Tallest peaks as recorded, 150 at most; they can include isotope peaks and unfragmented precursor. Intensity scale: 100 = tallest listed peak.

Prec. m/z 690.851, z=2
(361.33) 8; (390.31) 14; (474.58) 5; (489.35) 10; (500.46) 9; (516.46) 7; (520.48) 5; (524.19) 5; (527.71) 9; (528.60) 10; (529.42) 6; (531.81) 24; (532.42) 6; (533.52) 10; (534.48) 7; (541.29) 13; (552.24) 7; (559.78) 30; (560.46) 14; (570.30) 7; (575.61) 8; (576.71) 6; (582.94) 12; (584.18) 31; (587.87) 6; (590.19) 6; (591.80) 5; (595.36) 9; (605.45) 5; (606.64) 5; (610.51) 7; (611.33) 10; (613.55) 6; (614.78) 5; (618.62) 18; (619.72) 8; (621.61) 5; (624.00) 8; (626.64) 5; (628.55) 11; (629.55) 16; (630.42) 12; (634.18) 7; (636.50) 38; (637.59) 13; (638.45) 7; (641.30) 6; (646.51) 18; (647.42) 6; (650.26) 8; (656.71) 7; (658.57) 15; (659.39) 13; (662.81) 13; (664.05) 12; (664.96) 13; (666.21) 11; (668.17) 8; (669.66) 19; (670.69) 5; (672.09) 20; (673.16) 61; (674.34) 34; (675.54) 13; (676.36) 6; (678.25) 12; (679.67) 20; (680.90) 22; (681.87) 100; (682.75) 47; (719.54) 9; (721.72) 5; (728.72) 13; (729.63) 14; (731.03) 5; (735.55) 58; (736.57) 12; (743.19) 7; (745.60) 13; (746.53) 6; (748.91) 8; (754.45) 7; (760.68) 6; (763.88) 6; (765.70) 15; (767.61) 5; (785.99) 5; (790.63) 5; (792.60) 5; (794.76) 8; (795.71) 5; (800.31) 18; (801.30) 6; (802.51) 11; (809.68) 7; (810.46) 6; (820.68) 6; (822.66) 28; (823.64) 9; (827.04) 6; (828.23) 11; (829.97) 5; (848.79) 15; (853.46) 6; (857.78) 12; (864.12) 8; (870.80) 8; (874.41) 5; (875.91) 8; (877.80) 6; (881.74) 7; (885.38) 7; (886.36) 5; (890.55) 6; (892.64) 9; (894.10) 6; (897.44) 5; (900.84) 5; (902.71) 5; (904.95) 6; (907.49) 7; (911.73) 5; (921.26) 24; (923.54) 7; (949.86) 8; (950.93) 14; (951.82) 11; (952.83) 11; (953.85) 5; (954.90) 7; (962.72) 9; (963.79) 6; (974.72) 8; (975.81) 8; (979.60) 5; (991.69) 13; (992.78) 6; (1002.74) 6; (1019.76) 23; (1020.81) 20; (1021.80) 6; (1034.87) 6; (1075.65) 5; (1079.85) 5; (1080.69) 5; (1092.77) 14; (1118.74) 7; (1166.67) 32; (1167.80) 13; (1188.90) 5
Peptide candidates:
1. FDVGNLVM[Oxidation]VTGGR, probability 0.99
Elemental formula: C59H97N17O19S
Backbone bonds with an ion: 9 of 12
Protein: 40S ribosomal protein S4 (SELMODRAFT_271698, D8SLS7)
Location: 175-187
Protein's organism: Selaginella moellendorffii
Fragment annotation:
m/z 390.31: y4
m/z 489.35: y5
m/z 516.46: b5-NH3
m/z 533.52: b5
m/z 628.55: b6-H2O
m/z 636.50: y6
m/z 637.59: y6 iso1
m/z 646.51: b6
m/z 647.42: b6 iso1
m/z 681.87: parent-H2O²⁺
m/z 735.55: y7
m/z 736.57: y7 iso1
m/z 745.60: b7
m/z 746.53: b7 iso1
m/z 892.64: b8
m/z 962.72: y9
m/z 963.79: y9 iso1
m/z 991.69: b9
m/z 992.78: b9 iso1
m/z 1019.76: y10
m/z 1075.65: b10-NH3
m/z 1092.77: b10
m/z 1118.74: y11

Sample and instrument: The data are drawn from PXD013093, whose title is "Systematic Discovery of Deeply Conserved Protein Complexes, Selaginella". The sample material stems from Selaginella moellendorffii. Conditions of this sample: run type: fraction series; material: green tissue; extract: native protein extract, size exclusion chromatography; fraction: SEC fraction 05. The digestion used trypsin. The spectra were recorded on Orbitrap Fusion Lumos. The fragment scans are low resolution (about ±0.5 m/z).